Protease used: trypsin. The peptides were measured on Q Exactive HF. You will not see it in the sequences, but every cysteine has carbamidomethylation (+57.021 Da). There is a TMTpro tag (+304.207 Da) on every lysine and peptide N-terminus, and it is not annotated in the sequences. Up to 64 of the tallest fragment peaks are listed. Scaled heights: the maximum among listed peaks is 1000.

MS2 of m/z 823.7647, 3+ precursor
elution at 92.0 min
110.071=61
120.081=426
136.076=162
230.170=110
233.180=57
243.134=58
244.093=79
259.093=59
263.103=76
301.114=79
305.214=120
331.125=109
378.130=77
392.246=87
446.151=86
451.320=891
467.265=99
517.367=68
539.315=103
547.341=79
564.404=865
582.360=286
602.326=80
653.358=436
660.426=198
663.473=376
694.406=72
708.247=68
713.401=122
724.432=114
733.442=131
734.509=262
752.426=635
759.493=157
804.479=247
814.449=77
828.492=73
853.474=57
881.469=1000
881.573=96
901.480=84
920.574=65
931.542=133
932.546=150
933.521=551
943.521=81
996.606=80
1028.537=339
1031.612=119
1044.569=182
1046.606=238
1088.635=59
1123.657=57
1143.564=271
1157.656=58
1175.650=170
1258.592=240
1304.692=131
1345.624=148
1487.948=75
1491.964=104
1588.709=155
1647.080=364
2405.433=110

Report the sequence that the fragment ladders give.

The uncharged mass of the precursor at m/z 823.7647 (3+) is 2468.272 Da.

y series read C-terminus first; origin at water plus a proton (19.018):
y1 451.320: +432.302 = K(+304.21)
y2 582.360: +131.040 = M
y3 713.401: +131.041 = M
y4 814.449: +101.048 = T
y5 901.480: +87.031 = S
MH+ - last y ion: 1567.80 = an unread stretch

b-ion series, N-terminus onward, starting at 1.007 (a proton):
b2 517.367: +516.360 = a gap that may be L/I + V, after taking off the terminal +304.21 (this step gives no order)
b4 733.442: +216.075 = a gap that may be D + T, or E + S (this step gives no order)
b5 804.479: +71.037 = A
b6 933.521: +129.042 = E
b7 1046.606: +113.085 = L/I
b8 1175.650: +129.044 = E
b9 1304.692: +129.042 = E

Between the cleavages of b 1304.692 and y 901.480, by the precursor mass: 264.11 = a gap that may be T + Y (this step gives no order)

That gives [gap 516.360][gap 216.075]AELEE[gap 264.11]STMMK; these steps do not settle the rest. L stands for leucine or isoleucine, which have the same mass.

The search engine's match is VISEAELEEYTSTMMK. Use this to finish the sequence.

- (+304.21)-VI: calculated 516.360, observed 516.360
- SE: calculated 216.075, observed 216.075
- YT: calculated 264.111, observed 264.11
Its calculated mass is 2468.268 Da, and the precursor gives 2468.272.

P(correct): 0.99
Annotated peaks:
mz,ion
451.320,y1
582.360,y2
713.401,y3
814.449,y4
901.480,y5
517.367,b2
733.442,b4
804.479,b5
933.521,b6
1046.606,b7
1175.650,b8
1304.692,b9
136.076,immonium Y
305.214,tag ion